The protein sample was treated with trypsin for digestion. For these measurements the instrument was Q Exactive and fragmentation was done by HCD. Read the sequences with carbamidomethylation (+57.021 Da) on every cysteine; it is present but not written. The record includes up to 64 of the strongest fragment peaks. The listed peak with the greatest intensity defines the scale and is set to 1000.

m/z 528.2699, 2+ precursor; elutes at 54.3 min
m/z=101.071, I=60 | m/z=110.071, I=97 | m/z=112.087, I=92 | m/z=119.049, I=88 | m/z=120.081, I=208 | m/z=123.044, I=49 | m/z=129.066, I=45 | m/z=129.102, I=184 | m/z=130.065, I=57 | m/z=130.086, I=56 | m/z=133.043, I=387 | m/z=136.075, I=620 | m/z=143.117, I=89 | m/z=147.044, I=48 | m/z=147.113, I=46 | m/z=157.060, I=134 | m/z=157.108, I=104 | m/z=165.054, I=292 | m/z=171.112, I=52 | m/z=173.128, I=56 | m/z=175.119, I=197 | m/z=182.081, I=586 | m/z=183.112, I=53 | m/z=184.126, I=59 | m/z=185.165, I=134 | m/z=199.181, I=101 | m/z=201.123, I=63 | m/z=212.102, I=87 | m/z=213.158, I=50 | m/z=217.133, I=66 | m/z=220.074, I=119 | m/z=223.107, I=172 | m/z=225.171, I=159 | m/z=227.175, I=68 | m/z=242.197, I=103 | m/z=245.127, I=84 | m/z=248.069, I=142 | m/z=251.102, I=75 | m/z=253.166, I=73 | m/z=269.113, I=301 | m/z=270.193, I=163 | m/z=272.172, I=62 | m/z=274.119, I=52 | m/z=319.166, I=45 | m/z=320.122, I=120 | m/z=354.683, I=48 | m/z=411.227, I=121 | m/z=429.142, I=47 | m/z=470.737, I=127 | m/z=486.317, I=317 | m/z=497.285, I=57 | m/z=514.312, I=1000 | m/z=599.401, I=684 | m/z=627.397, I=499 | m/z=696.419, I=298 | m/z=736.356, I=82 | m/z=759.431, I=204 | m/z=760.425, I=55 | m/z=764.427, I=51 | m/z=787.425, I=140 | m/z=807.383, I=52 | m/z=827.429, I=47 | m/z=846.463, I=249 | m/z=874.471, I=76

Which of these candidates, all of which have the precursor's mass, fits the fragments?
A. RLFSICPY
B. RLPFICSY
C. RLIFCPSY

B - RLPFICSY. The b and y ion matches total 3 for A, 7 for B and 5 for C.

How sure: 0.99
Fragment assignments: 112.087 immonium R-NH3; 120.081 immonium F; 133.043 immonium C(cam); 136.075 immonium Y; 182.081 y1; 242.197 a2; 251.102 y2-H2O; 253.166 b2-NH3; 269.113 y2; 270.193 b2; 429.142 y3; 486.317 a4; 497.285 b4-NH3; 514.312 b4; 599.401 a5; 627.397 b5; 759.431 a6; 787.425 b6